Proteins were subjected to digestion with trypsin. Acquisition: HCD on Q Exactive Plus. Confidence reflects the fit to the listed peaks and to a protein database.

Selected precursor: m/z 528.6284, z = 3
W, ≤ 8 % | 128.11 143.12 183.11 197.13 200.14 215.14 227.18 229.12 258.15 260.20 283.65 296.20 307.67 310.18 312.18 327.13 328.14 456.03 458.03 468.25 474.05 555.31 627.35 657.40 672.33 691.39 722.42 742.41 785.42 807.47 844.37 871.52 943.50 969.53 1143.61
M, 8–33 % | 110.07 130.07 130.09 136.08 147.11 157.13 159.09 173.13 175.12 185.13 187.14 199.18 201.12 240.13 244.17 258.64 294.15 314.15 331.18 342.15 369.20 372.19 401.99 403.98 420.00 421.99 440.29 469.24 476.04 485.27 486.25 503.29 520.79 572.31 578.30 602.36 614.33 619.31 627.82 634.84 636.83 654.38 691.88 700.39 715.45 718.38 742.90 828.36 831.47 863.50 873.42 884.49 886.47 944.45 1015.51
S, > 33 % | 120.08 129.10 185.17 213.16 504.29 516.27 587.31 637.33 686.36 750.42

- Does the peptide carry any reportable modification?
  None.

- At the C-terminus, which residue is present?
  Arginine (R).

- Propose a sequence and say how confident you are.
  VLVEKEWLAFGHR [99%]

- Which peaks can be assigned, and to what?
  175.12 y1
312.18 y2
369.20 y3
516.27 y4
258.64 y4^2
587.31 y5
700.39 y6
886.47 y7
1015.51 y8
1143.61 y9
572.31 y9^2
636.83 y10^2
686.36 y11^2
742.90 y12^2
213.16 b2
884.49 b7
627.82 y10-H2O^2
185.17 a2
486.25 internal VEKE
110.07 imm(H)
120.08 imm(F)
159.09 imm(W)
Probable second peptide in the scan: KGGEPPALIVDPLM[Oxidation]K/3 at m/z 527.63, with y1 147.11, y2 294.15, b4 372.19, b5 469.24, y4 504.29, y5 619.31, b7 637.33, y6 718.38, b8 750.42, y7 831.47, b9 863.50